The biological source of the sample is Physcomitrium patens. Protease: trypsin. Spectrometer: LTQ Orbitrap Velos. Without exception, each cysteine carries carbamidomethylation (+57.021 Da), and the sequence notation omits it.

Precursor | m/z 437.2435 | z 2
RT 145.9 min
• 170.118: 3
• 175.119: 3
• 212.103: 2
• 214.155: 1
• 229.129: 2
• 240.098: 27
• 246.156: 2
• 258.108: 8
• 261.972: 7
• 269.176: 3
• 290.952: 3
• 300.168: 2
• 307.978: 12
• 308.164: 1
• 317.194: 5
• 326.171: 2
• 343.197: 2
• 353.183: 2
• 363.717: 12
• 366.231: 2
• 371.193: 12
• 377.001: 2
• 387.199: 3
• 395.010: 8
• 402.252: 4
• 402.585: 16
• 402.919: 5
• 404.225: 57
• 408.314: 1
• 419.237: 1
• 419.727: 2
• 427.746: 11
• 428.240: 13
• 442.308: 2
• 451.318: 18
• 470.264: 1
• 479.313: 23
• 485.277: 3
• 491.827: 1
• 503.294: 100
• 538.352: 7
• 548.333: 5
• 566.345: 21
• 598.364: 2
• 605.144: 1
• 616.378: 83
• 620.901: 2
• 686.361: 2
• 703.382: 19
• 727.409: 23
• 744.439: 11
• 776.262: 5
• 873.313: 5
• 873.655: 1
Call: [Acetyl]-SQLVSAAR
Est. probability: 99%
Modifications: acetylation on the N-terminus
Calculated mass: 872.4716 Da
Mass error: +1.0 ppm
Backbone bonds with an ion: 7 of 7
Measured neutral mass: 872.472 Da
Annotation: y1 = 175.119, y2-NH3 = 229.129, b2-H2O = 240.098, y2 = 246.156, b2 = 258.108, y3-NH3 = 300.168, y3 = 317.194, a3 = 343.197, b3-H2O = 353.183, y7-H2O^2 = 363.717, b3 = 371.193, y4-NH3 = 387.199, y4 = 404.225, prec-H2O^2 = 428.240, b4 = 470.264, y5 = 503.294, y6-H2O = 598.364, y6 = 616.378, y7-NH3 = 727.409, y7 = 744.439